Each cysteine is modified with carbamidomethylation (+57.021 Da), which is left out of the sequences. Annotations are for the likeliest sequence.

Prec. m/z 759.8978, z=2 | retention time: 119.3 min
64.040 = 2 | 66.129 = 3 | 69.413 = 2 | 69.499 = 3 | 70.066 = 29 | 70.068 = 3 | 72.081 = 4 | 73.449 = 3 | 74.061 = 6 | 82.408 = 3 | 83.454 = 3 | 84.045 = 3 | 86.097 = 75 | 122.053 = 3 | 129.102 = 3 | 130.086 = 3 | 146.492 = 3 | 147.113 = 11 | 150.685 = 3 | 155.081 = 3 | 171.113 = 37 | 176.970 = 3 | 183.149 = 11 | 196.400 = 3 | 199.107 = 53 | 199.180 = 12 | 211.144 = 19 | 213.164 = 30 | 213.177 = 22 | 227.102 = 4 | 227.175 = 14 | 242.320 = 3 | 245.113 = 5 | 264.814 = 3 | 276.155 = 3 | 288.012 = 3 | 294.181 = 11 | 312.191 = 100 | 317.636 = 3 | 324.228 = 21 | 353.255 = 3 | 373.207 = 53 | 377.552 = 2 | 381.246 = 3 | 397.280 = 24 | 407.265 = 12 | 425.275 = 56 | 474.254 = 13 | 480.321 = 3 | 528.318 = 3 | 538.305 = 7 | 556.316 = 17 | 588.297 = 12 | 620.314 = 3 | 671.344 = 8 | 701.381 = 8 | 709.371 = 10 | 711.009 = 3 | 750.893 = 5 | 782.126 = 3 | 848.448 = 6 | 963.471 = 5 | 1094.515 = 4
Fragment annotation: immonium P = 70.066, a1 = 74.061, immonium E-H2O = 84.045, immonium L/I = 86.097, y1-H2O = 129.102, y1-NH3 = 130.086, y1 = 147.113, a2 = 171.113, int(PL-CO) = 183.149, b2 = 199.107, int(LL-CO) = 199.180, int(PL) = 211.144, int(PE) = 227.102, int(LL) = 227.175, y2 = 276.155, b3-H2O = 294.181, b3 = 312.191, int(PLL) = 324.228, y3 = 373.207, a4 = 397.280, b4-H2O = 407.265, b4 = 425.275, y4 = 474.254, a5 = 528.318, b5-H2O = 538.305, b5 = 556.316, y5 = 588.297, b6 = 671.344, y6 = 701.381, y12++ = 709.371, precursor-H2O++ = 750.893, y7 = 848.448, y8 = 963.471, y9 = 1094.515
Assignment: TPLLMDFLNTPEK - 99%
Modifications: none; Error: +0.7 ppm; Intensity explained: 83%; Backbone bonds with an ion: 12 of 12; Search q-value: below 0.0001; Organism: Cryptococcus neoformans; Neutral mass: 1517.781 Da; Residues whose order the peaks leave open: none

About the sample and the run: Sample organism: Cryptococcus neoformans VNI. Sample conditions: strain: clinical isolate 2807 (VNI); material: cytoplasmic protein extract of yeast cells; medium: minimal medium. The proteins underwent trypsin digestion. MS/MS acquired on Q Exactive HF.